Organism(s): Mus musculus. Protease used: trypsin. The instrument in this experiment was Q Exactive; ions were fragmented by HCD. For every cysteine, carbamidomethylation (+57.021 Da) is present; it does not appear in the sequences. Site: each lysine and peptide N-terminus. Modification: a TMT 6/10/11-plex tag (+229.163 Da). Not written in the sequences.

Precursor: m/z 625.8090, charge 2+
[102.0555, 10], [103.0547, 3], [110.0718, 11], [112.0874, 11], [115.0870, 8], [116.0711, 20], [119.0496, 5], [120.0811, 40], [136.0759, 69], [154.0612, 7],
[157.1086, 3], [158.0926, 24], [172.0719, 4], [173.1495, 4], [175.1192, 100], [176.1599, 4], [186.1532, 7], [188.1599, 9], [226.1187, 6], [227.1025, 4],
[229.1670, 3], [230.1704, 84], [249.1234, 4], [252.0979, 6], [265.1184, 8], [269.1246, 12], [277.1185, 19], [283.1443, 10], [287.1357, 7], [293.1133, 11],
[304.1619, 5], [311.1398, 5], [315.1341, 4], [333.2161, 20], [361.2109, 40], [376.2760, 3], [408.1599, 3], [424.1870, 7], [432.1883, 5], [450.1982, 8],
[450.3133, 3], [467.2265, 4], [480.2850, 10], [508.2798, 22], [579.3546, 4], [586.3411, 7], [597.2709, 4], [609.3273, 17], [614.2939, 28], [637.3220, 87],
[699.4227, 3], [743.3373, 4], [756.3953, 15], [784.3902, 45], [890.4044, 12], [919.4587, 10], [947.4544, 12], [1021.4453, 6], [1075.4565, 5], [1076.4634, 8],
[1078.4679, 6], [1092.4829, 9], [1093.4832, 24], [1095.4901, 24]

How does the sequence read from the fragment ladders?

From precursor m/z 625.8090 and charge 2+, the neutral mass comes to 1249.603 Da.

y series from the C-terminal end, starting value H2O + H+ (19.018):
y1 175.1192: +156.1014 = R
y2 304.1619: +129.0427 = E
y3 467.2265: +163.0646 = Y
y4 614.2939: +147.0674 = F
y5 743.3373: +129.0434 = E
y6 890.4044: +147.0671 = F
From the final y ion to the whole peptide (MH+): 360.21 = M with the terminal +229.16

With a proton (1.007) as the starting point, the b ladder from the N-terminus reads:
b1 361.2109: +360.2036 = M with the terminal +229.16
b2 508.2798: +147.0689 = F
b3 637.3220: +129.0422 = E
b4 784.3902: +147.0682 = F
b5 947.4544: +163.0642 = Y
Gap between the last b ion and the whole peptide (MH+, less water): 285.15 = a gap consistent with E + R, or V + W

The peptide matched here is MFEFYER; its mass is calculated as 1249.600 Da.

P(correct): 99%
Fragment matches: immonium E 102.0555; immonium R-NH3 112.0874; immonium F 120.0811; immonium Y 136.0759; y1-H2O 157.1086; y1-NH3 158.0926; y1 175.1192; cleaved tag 230.1704; internal FE-CO 249.1234; internal YE-CO 265.1184; internal FE 277.1185; internal FY-CO 283.1443; y2-NH3 287.1357; internal YE 293.1133; y2 304.1619; internal FY 311.1398; a1 333.2161; b1 361.2109; internal FEF 424.1870; y3-NH3 450.1982; y3 467.2265; a2 480.2850; b2 508.2798; y4-NH3 597.2709; a3 609.3273; y4 614.2939; b3 637.3220; y5 743.3373; a4 756.3953; b4 784.3902; y6 890.4044; a5 919.4587; b5 947.4544